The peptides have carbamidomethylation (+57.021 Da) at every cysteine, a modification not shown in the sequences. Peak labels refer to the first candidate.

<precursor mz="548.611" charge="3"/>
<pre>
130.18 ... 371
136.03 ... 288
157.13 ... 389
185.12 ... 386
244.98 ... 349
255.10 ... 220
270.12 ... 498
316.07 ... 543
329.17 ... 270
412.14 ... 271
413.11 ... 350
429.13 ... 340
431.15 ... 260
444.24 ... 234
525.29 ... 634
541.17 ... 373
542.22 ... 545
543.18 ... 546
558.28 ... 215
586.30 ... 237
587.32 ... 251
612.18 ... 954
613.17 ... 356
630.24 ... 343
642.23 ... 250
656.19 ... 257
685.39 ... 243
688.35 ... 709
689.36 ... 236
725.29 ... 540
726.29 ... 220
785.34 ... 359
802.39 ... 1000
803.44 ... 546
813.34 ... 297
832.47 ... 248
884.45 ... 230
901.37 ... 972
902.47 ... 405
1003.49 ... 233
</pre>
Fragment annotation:
| m/z | ion |
|---|---|
| 136.03 | immonium Y |
| 412.14 | b3-H2O |
| 413.11 | b3-NH3 or b7-H2O(2+) |
| 444.24 | y12(3+) |
| 525.29 | y5 |
| 541.17 | b4-H2O |
| 612.18 | b5-H2O |
| 613.17 | b5-H2O isotope |
| 630.24 | b5 |
| 688.35 | y6 |
| 689.36 | y6 isotope |
| 725.29 | b6-H2O |
| 802.39 | y7 |
| 803.44 | y7 isotope |
| 884.45 | y8-NH3 |
| 901.37 | y8 |
| 902.47 | y8 isotope |
Match: QWDEAIVNYGHALK 0.99
PTMs: none | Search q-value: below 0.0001 | Source protein: Glycosyl transferase, family 2 (Tery_1492, Q115P5) | Location: 435-448 | Order not fixed by the main ion series: Q1-W2, D3-A5, G10-K14

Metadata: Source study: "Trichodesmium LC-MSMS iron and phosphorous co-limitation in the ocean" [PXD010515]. The sample originates from Trichodesmium erythraeum IMS101. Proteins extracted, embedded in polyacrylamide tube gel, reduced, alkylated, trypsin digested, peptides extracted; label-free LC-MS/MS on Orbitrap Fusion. Sample conditions: strain: IMS101. Digest: trypsin. Measured on Orbitrap Fusion. MS2 resolution: low (0.5 m/z tolerance).